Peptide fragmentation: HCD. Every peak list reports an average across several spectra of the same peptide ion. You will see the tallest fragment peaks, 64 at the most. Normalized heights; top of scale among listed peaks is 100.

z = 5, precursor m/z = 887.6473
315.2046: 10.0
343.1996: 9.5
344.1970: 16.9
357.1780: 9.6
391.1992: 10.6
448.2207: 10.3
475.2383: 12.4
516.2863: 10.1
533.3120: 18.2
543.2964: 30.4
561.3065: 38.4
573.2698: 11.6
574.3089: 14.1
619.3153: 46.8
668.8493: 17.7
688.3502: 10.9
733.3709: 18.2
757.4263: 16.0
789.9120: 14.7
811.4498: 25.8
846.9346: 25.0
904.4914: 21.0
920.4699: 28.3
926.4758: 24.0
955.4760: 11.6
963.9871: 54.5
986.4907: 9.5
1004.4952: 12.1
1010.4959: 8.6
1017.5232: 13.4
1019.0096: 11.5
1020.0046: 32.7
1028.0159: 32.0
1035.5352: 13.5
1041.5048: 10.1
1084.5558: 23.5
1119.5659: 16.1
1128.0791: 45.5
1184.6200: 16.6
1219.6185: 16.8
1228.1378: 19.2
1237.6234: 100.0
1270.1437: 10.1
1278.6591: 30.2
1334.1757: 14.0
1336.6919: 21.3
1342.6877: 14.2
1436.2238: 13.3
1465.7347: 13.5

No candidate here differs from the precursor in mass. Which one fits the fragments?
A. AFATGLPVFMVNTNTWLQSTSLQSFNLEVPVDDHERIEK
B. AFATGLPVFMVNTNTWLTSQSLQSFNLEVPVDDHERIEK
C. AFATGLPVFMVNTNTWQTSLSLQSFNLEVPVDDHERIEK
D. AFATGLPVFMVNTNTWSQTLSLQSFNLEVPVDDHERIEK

Answer: C

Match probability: 0.99
Annotated peaks:
y6+ 811.45
y7+ +D 926.48
y8+ +D 1041.50
y10+ +PV 1237.62
y10++ 619.32
y11+ +V 1336.69
y11++ 668.85
y12+ +E 1465.73
y12++ 733.37
y13++ +L 789.91
y14++ +N 846.93
y15++ +F 920.47
y16++ +S 963.99
y17++ +Q 1028.02
y18++ +L 1084.56
y19++ +S 1128.08
y20++ +L 1184.62
y21++ +S 1228.14
y22++ +T 1278.66
y23++ +Q 1342.69
b4+ 391.20
b5+ +G 448.22
b6+ +L 561.31
b8+ +PV 757.43
b9+ +F 904.49
b10+ +M 1035.54
y10-H2O+ 1219.62
y16-NH3++ 955.48
y17-H2O++ 1019.01
y19-NH3++ 1119.57
y22-NH3++ 1270.14
y23-NH3++ 1334.18
b6-H2O+ 543.30
b10-H2O+ 1017.52
a6+ 533.31
int(ATGL) 343.20
int(PVF) 344.20
int(NLE) 357.18
int(PVFM) 475.24
int(PVFMV) 574.31
int(PVFMVN) 688.35